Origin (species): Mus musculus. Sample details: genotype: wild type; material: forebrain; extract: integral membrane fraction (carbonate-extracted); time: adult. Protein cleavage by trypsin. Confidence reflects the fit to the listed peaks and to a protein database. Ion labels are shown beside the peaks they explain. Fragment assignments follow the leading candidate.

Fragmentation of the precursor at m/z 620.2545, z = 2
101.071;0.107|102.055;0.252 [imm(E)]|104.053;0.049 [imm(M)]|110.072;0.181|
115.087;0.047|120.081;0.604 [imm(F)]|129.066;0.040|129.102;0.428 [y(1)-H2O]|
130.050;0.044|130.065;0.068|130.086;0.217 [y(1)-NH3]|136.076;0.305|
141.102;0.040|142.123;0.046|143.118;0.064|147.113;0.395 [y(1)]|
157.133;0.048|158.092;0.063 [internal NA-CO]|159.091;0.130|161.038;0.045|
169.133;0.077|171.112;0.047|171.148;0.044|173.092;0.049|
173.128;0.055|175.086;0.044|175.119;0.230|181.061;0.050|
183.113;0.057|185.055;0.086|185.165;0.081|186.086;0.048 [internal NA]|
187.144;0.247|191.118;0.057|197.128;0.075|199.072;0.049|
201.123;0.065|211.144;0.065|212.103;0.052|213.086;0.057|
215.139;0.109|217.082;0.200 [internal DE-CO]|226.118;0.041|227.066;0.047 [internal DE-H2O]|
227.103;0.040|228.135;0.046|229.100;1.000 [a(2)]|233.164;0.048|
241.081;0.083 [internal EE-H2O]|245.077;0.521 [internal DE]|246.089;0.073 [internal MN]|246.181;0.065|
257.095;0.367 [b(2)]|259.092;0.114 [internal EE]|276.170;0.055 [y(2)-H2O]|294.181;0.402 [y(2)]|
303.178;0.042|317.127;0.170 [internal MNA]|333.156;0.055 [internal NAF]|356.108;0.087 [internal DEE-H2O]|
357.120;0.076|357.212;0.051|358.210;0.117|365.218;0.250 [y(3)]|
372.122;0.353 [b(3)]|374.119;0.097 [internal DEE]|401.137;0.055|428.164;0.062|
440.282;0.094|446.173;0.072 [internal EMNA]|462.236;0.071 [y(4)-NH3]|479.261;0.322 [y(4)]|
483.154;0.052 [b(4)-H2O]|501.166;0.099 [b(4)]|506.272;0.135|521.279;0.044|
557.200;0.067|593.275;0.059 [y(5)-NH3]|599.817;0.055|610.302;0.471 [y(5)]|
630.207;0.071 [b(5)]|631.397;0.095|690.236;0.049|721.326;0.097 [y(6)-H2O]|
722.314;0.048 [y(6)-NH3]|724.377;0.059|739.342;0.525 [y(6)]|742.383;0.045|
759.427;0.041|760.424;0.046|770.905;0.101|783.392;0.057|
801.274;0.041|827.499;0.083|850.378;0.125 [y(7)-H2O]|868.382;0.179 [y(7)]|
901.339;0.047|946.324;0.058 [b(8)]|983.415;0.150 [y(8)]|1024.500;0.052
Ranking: {"C[Pyro-carbamidomethyl]LDEEMNAFK": 0.75}